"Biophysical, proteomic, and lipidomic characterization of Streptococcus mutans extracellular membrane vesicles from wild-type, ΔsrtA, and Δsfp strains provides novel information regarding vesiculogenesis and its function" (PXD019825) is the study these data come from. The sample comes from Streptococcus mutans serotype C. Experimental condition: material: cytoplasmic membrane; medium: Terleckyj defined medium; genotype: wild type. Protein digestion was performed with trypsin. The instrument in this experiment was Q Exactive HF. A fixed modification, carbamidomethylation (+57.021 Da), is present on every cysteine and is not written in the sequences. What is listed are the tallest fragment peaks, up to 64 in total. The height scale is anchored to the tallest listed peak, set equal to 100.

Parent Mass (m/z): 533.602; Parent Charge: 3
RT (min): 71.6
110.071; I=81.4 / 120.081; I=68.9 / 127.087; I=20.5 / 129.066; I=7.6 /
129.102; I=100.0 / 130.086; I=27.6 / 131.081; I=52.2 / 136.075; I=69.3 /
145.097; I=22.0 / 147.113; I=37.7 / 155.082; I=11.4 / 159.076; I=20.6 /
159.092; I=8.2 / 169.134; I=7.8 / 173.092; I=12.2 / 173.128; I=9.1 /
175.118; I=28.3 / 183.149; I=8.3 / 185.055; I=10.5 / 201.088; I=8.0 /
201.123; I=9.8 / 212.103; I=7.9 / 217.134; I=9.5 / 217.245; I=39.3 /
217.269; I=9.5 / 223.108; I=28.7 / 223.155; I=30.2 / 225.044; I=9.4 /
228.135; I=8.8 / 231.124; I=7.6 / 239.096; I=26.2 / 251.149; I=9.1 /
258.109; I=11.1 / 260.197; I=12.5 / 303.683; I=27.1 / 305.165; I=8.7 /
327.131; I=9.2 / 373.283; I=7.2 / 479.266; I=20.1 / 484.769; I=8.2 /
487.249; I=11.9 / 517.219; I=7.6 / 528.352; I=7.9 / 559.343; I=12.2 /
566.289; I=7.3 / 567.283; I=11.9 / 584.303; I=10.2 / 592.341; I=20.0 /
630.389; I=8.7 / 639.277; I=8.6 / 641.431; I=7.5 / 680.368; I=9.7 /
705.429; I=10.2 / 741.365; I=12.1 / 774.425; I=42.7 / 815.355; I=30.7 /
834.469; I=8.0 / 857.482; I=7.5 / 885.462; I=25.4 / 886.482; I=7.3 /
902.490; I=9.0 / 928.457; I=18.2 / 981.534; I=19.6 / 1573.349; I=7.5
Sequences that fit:
- SAQEAMFELLGM(ox)KK	0.99
Modified residues: oxidation on M12
Theoretical neutral mass: 1597.7844 Da
Bonds covered: 7 of 13
Protein: Aspartate--tRNA(Asp/Asn) ligase (aspS1, Q8DSG3)
Location: 492-505
Order taken from the database: S1-A2, Q3-M6, G11-K13
Peak identities:
  147.113 y1
  479.266 y4
  592.341 y5
  705.429 y6
  834.469 y7
  981.534 y8
  159.076 b2
  129.102 y1-H2O
  130.086 y1-NH3
  641.431 y6-CH4SO
  131.081 a2
  120.081 F immonium
Looks chimeric with: TAINSPIQGSAADILK/3 at m/z 533.63, with b2 173.092, y2 260.197, b5 487.249, y5 559.343, b6 584.303, y9 902.490